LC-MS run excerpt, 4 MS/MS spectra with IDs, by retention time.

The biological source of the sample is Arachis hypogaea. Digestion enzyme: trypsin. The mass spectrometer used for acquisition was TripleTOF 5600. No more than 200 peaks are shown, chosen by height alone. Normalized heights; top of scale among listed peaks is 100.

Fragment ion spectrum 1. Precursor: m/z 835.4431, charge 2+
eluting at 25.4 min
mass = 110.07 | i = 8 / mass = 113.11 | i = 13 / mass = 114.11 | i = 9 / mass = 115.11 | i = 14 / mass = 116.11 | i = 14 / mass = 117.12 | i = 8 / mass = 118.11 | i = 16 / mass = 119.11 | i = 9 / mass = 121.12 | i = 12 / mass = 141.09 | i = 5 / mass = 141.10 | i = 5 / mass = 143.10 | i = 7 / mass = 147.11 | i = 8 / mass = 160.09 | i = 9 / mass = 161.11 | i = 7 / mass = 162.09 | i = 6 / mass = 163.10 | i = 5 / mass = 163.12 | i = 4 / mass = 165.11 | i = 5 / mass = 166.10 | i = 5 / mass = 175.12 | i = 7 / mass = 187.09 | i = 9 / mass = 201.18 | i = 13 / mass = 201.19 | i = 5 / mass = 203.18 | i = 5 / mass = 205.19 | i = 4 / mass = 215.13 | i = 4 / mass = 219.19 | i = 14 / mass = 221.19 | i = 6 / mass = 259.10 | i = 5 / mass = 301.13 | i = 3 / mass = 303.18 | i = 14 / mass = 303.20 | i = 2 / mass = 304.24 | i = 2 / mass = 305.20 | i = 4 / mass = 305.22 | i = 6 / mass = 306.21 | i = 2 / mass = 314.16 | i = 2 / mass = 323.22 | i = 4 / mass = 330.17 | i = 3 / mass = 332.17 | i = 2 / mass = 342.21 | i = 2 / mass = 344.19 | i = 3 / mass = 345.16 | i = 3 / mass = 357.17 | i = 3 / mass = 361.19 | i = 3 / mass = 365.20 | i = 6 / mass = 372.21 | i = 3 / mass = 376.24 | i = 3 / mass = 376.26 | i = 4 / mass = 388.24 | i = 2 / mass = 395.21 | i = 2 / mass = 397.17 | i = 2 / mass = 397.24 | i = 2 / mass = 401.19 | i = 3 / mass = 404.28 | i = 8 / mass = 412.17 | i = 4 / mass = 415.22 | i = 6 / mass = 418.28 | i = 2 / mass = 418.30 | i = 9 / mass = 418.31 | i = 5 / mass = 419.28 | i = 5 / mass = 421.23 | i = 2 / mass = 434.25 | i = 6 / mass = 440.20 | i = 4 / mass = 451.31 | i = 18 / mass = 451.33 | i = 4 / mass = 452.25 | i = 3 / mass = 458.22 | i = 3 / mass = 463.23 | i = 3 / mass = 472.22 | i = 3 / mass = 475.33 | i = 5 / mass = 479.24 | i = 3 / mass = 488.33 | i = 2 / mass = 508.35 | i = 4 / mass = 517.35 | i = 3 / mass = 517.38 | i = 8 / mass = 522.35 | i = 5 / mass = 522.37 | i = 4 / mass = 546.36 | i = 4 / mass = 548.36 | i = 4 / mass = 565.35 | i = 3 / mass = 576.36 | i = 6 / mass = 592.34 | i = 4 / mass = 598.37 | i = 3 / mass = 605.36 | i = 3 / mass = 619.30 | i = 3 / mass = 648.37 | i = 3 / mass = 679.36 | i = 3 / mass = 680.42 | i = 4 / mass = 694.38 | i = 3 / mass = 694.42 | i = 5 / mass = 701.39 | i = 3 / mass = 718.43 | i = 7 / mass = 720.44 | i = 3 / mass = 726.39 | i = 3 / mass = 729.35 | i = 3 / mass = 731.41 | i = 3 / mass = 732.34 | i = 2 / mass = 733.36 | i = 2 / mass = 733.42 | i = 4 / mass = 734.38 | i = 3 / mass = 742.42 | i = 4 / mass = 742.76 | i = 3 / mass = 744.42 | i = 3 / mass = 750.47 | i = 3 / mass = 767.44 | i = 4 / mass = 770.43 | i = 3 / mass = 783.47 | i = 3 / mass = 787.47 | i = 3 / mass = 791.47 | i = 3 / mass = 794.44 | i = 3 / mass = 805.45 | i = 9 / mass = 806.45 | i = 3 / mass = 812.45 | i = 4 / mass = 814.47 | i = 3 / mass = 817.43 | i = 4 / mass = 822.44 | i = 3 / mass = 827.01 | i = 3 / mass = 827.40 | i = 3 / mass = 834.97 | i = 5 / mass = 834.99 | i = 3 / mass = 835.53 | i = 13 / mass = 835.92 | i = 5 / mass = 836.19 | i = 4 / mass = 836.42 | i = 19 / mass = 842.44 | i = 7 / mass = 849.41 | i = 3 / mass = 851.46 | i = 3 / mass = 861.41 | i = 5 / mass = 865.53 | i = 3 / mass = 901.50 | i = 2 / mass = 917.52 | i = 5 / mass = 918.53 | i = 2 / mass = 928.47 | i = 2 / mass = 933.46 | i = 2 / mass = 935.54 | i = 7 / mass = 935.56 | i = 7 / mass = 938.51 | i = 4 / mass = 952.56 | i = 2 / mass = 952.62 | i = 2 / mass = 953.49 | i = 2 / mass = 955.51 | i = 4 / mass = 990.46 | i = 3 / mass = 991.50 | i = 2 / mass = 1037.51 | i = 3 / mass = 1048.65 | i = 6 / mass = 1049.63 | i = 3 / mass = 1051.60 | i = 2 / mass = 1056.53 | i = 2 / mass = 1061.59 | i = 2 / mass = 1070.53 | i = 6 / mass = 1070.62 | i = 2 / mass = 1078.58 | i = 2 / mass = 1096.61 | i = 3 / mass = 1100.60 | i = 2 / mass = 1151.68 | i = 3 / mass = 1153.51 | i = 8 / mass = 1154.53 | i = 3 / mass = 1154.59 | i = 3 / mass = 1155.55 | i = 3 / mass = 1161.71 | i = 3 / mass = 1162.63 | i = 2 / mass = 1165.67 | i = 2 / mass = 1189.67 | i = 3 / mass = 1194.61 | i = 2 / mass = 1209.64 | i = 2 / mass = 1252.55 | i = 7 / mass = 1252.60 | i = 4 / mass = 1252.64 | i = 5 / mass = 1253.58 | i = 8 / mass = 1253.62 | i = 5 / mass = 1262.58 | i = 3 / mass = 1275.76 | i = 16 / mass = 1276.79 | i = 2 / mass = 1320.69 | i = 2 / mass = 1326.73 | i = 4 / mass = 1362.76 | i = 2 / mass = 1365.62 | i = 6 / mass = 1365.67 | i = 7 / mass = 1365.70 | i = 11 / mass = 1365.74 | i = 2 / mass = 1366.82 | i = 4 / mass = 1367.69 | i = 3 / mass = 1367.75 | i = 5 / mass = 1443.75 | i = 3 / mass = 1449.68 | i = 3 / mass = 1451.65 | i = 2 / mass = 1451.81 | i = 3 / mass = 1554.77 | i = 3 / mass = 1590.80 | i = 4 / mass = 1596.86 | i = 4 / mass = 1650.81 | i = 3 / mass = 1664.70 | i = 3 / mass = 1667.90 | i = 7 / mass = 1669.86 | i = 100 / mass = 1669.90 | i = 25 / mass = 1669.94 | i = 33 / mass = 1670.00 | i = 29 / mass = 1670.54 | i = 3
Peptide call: [iTRAQ8plex]-LVYEELNSDAGR - fairly high
PTMs: an iTRAQ 8-plex tag on the N-terminus
Measured neutral mass: 1668.872 Da
Fragment matches: 175.12 is y1, 303.18 is y3, 861.41 is y8, 990.46 is y9, 1153.51 is y10, 418.30 is b1, 680.42 is b3, 938.51 is b5, 1051.60 is b6, 1367.69 is b9, 791.47 is b4-H2O, 1669.86 is prec, 113.11 is reporter ion, 114.11 is reporter ion, 115.11 is reporter ion, 116.11 is reporter ion, 117.12 is reporter ion, 118.11 is reporter ion, 119.11 is reporter ion, 121.12 is reporter ion

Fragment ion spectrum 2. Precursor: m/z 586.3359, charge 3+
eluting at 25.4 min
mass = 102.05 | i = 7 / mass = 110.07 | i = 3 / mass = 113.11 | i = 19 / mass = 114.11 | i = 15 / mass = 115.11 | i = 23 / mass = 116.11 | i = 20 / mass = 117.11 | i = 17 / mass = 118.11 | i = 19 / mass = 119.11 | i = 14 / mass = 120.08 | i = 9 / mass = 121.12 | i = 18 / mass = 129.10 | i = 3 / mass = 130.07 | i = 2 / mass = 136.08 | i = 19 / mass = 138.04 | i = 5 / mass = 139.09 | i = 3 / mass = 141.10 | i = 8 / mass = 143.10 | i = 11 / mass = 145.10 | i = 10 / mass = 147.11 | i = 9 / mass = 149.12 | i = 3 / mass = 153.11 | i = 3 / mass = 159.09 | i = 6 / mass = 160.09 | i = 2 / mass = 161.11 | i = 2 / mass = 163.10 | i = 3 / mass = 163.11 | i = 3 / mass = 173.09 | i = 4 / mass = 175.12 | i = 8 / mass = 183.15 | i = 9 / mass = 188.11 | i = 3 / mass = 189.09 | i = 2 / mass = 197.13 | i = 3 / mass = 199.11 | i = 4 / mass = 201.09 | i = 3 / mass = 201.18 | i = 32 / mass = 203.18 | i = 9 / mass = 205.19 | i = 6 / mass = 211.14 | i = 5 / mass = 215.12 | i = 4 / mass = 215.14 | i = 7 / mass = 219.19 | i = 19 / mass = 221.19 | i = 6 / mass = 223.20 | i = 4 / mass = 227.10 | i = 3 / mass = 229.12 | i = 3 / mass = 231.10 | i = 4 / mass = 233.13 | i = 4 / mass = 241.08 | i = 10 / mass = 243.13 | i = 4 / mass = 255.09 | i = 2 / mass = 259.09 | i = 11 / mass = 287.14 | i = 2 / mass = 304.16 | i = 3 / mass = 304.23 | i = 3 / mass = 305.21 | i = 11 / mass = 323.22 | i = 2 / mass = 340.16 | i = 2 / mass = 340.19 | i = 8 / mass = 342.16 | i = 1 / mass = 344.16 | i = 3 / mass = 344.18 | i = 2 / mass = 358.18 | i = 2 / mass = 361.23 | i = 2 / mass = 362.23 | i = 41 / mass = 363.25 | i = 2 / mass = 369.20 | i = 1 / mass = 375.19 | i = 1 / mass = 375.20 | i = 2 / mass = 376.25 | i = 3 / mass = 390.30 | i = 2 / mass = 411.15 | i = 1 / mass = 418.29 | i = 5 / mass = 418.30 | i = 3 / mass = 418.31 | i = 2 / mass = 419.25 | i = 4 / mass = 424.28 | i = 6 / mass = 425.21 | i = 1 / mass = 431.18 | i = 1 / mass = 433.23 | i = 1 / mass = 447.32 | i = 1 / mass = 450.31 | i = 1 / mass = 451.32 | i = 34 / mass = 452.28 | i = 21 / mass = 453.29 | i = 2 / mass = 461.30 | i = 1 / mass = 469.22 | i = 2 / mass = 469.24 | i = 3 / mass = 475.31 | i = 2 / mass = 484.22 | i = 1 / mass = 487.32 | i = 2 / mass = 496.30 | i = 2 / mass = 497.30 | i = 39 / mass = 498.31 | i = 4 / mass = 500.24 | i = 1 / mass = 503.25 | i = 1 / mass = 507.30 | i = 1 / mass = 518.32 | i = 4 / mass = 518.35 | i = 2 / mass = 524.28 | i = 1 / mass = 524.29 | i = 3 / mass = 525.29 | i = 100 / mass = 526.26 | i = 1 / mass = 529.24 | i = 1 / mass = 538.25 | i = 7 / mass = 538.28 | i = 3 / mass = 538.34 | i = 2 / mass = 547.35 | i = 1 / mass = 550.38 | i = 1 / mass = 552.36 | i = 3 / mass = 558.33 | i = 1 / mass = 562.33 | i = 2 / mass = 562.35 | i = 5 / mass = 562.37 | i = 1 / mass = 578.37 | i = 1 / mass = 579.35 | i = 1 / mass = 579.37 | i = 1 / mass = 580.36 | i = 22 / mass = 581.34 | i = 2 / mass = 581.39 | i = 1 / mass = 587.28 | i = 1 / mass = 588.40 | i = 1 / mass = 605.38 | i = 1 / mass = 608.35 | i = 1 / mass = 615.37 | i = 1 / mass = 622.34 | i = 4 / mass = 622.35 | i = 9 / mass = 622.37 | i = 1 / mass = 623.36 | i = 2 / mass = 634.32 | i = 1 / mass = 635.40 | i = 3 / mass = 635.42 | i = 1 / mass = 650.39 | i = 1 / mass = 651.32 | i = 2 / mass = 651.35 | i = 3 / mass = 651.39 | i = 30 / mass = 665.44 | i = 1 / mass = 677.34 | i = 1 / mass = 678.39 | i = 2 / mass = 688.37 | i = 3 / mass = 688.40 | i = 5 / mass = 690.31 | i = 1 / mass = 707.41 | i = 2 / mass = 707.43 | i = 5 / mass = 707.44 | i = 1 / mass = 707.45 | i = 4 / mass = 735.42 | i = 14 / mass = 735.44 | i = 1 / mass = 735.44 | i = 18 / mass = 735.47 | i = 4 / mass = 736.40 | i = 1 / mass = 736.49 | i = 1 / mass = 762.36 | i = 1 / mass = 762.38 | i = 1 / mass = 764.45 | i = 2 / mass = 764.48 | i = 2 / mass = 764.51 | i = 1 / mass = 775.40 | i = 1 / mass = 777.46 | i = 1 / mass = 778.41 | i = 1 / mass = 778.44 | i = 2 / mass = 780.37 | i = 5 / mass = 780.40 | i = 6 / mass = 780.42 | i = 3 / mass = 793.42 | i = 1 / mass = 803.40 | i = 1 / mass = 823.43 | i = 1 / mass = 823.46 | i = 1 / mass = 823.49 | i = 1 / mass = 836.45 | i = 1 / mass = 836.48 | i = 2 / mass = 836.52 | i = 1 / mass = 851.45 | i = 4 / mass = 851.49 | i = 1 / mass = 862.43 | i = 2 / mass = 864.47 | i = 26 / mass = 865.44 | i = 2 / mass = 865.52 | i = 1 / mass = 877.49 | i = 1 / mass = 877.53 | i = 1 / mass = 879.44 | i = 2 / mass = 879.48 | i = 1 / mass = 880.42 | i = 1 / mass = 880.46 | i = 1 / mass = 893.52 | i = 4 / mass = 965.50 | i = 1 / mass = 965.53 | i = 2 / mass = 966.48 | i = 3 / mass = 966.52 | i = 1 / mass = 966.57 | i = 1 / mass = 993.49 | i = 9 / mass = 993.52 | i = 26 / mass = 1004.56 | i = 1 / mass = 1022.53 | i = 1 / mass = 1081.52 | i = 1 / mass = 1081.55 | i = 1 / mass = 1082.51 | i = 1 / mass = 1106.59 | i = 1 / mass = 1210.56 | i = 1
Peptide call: [iTRAQ8plex]-GYPIEELAEK[iTRAQ8plex] - high
PTMs: an iTRAQ 8-plex tag on the N-terminus and an iTRAQ 8-plex tag on K10
Measured neutral mass: 1755.986 Da
Fragment matches: 451.32 is y1, 580.36 is y2, 651.39 is y3, 764.48 is y4, 893.52 is y5, 362.23 is b1, 525.29 is b2, 622.35 is b3, 735.44 is b4, 864.47 is b5, 993.52 is b6, 562.35 is y2-H2O, 1004.56 is y6-H2O, 608.35 is y8-NH3^2+, 497.30 is a2, 707.44 is a4, 836.48 is a5, 173.09 is internal AE-CO, 183.15 is internal PI-CO, 201.09 is internal AE, 211.14 is internal PI, 215.14 is internal IE-CO, 243.13 is internal IE, 340.19 is internal PIE, 503.25 is internal YPIE, 102.05 is immonium E, 136.08 is immonium Y, 305.21 is intact tag, 113.11 is reporter ion, 114.11 is reporter ion, 115.11 is reporter ion, 116.11 is reporter ion, 117.11 is reporter ion, 118.11 is reporter ion, 119.11 is reporter ion, 121.12 is reporter ion

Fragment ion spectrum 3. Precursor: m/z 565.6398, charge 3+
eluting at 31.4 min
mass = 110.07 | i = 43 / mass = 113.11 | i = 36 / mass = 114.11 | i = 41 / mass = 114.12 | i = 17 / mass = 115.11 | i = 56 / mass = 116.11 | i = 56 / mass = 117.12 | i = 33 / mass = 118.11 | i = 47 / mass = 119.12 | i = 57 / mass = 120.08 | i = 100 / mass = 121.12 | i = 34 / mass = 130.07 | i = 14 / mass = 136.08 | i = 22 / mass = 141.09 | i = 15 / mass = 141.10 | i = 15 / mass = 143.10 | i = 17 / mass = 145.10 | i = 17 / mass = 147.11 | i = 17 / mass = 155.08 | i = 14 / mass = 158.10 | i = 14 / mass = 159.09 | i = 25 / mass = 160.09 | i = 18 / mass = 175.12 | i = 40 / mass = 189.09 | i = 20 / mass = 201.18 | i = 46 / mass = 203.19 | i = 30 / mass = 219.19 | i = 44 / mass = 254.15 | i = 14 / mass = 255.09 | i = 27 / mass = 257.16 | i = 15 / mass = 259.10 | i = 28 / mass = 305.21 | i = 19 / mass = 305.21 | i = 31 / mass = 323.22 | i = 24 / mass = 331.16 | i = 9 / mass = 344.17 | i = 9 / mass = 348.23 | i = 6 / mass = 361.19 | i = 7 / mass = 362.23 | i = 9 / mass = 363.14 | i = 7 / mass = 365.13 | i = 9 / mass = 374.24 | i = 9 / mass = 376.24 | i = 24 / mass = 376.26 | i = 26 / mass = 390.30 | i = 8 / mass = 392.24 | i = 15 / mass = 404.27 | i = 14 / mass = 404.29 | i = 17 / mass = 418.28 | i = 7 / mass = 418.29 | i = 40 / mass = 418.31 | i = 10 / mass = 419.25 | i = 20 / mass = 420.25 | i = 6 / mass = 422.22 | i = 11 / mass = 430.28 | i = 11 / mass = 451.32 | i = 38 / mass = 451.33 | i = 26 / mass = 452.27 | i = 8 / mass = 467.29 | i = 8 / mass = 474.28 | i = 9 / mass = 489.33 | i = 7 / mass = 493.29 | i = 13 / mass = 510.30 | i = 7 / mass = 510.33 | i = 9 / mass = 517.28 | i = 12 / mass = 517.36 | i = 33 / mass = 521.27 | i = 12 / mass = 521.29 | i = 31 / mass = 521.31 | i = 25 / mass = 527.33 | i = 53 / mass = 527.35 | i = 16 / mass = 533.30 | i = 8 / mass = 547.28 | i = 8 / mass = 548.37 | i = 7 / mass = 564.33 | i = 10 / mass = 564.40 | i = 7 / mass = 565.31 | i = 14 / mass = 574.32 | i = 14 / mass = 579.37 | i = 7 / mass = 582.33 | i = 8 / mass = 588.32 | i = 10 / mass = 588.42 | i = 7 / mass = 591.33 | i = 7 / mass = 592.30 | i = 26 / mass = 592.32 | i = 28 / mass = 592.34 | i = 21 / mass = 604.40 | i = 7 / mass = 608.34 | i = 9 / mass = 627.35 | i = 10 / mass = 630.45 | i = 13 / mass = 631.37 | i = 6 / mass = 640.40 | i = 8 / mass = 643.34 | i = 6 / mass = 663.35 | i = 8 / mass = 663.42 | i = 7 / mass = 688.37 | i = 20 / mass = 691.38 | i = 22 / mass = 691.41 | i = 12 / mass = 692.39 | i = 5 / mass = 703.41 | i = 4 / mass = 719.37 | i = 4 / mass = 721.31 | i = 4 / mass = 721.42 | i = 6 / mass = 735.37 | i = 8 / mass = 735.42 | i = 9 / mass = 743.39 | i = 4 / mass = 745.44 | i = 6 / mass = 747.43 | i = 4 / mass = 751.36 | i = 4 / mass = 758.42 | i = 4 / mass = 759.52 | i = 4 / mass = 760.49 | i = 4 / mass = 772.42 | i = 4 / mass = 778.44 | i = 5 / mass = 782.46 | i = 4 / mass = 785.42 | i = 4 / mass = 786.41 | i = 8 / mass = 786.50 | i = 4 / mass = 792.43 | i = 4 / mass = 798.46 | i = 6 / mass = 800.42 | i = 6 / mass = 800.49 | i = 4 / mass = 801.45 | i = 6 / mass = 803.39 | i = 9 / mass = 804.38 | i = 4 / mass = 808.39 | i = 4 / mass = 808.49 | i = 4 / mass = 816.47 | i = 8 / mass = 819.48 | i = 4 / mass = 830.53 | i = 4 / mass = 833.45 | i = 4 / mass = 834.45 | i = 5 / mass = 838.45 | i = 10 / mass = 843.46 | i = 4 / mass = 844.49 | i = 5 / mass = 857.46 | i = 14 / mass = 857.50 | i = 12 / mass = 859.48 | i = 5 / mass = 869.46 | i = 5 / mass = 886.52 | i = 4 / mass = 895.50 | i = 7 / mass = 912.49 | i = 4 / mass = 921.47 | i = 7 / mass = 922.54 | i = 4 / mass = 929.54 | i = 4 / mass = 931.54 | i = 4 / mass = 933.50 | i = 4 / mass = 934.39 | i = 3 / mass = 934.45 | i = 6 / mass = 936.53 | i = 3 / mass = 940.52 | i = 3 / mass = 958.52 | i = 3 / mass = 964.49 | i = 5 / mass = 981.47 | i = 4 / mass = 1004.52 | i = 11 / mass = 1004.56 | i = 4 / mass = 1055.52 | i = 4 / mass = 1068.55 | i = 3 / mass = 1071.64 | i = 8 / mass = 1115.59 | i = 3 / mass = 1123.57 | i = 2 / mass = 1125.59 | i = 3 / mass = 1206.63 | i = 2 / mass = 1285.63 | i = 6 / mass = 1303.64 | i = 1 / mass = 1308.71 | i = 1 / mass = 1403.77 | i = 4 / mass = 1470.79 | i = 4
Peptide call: [iTRAQ8plex]-SEAVFGC[Carbamidomethyl]LPGVVR - fairly high
PTMs: an iTRAQ 8-plex tag on the N-terminus and carbamidomethylation on C7
Measured neutral mass: 1693.898 Da
Fragment matches: 175.12 is y1, 430.28 is y4, 527.33 is y5, 640.40 is y6, 800.42 is y7, 857.46 is y8, 1004.52 is y9, 392.24 is b1, 521.29 is b2, 592.32 is b3, 691.38 is b4, 838.45 is b5, 895.50 is b6, 1055.52 is b7, 257.16 is y2-NH3, 510.30 is y5-NH3, 643.34 is y12-H2O^2+, 574.32 is b3-H2O, 493.29 is a2, 305.21 is intact tag, 113.11 is reporter ion, 114.11 is reporter ion, 114.12 is reporter ion, 115.11 is reporter ion, 116.11 is reporter ion, 117.12 is reporter ion, 118.11 is reporter ion, 119.12 is reporter ion, 121.12 is reporter ion, 692.39 is b4 M+1

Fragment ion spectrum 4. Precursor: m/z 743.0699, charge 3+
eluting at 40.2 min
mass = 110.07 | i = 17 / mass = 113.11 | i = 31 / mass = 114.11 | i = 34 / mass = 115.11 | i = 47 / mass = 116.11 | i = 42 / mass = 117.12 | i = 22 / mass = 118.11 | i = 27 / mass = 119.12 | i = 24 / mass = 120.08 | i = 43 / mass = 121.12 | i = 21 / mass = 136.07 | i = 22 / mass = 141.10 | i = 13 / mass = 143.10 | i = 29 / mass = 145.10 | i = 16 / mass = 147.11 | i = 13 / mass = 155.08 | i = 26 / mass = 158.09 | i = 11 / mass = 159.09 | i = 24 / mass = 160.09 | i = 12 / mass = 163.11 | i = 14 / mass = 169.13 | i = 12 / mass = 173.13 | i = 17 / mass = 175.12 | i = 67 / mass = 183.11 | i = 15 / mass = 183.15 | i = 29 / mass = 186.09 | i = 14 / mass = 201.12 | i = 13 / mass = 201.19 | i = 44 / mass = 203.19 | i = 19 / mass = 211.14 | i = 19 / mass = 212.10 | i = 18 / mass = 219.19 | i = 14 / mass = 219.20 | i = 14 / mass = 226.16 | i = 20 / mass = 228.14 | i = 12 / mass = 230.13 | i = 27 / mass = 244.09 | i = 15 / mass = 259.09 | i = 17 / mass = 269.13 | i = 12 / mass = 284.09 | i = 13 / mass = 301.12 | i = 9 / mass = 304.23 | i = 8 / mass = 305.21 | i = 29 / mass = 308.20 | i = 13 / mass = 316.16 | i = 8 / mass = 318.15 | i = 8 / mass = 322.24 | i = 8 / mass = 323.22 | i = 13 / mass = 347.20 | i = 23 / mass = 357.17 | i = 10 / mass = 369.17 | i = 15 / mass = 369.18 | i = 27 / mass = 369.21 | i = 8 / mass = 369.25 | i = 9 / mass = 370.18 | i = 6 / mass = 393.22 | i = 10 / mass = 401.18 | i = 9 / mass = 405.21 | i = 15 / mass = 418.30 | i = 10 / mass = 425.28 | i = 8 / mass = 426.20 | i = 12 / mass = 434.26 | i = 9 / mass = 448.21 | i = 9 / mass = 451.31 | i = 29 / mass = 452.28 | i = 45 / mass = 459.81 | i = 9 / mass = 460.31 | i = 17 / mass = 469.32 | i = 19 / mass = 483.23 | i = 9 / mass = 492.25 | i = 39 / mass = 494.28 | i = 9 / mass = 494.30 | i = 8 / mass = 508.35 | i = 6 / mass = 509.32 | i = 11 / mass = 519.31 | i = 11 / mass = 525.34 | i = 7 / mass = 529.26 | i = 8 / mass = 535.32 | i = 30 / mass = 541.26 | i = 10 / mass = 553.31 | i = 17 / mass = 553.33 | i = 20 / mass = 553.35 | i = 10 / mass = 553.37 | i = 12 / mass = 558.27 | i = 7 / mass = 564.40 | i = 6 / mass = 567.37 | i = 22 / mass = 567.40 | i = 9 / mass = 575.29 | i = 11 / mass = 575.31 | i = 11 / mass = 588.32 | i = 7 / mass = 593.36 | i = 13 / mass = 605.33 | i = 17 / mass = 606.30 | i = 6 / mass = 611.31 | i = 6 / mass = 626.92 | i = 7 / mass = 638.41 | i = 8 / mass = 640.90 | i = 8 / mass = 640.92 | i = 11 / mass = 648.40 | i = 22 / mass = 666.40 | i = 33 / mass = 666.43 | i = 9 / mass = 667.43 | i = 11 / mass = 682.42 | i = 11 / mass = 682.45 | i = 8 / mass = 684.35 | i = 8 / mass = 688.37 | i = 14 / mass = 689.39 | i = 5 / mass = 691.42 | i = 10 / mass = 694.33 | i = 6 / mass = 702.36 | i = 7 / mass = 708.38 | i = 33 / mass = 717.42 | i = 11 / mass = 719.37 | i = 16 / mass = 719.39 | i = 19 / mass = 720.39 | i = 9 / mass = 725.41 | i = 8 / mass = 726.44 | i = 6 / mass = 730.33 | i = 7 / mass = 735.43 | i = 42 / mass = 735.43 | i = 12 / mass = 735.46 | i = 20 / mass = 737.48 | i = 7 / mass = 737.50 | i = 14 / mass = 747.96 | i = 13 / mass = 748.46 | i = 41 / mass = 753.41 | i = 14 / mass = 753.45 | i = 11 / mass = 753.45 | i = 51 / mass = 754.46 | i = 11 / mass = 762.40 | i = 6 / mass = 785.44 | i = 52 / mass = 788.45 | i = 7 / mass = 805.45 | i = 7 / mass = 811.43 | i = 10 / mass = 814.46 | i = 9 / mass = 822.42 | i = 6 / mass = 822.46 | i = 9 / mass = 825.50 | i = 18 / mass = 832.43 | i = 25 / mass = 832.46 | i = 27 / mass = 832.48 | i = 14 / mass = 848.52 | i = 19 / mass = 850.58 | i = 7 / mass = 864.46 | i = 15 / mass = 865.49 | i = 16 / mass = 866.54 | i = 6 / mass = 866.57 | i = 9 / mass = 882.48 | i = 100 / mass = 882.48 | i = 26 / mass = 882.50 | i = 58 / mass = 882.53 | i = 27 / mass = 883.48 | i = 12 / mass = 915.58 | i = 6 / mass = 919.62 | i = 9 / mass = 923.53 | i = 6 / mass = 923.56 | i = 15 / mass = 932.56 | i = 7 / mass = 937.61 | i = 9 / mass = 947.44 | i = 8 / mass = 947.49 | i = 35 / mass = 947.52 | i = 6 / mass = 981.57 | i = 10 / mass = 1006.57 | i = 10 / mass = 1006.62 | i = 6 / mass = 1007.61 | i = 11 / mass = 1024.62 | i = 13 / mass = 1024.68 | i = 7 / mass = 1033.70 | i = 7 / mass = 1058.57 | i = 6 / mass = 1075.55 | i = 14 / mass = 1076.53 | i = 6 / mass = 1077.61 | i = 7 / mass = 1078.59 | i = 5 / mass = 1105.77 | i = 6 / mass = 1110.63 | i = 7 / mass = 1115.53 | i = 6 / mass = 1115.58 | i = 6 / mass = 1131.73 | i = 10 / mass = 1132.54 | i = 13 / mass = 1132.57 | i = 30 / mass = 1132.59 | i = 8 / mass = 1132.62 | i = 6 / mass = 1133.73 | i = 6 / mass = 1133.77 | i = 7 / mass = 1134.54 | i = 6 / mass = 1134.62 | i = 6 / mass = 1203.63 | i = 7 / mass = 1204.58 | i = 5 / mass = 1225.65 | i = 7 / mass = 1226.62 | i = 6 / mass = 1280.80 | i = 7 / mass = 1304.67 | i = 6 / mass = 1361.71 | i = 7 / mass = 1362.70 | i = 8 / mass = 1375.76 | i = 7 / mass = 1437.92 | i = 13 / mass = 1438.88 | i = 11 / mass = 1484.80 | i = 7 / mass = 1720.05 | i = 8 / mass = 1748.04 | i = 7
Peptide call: [iTRAQ8plex]-FTLSLGTAGQDLNLSTER - high
PTMs: an iTRAQ 8-plex tag on the N-terminus
Measured neutral mass: 2226.188 Da
Fragment matches: 175.12 is y1, 405.21 is y3, 492.25 is y4, 605.33 is y5, 719.37 is y6, 832.46 is y7, 947.49 is y8, 1075.55 is y9, 1132.57 is y10, 1304.67 is y12, 452.28 is b1, 553.33 is b2, 666.40 is b3, 753.45 is b4, 866.54 is b5, 923.56 is b6, 1024.62 is b7, 158.09 is y1-NH3, 702.36 is y6-NH3, 1115.53 is y10-NH3, 558.27 is y10-NH3^2+, 535.32 is b2-H2O, 648.40 is b3-H2O, 735.43 is b4-H2O, 848.52 is b5-H2O, 525.34 is a2, 301.12 is internal GQD, 113.11 is reporter ion, 114.11 is reporter ion, 115.11 is reporter ion, 116.11 is reporter ion, 117.12 is reporter ion, 118.11 is reporter ion, 119.12 is reporter ion, 121.12 is reporter ion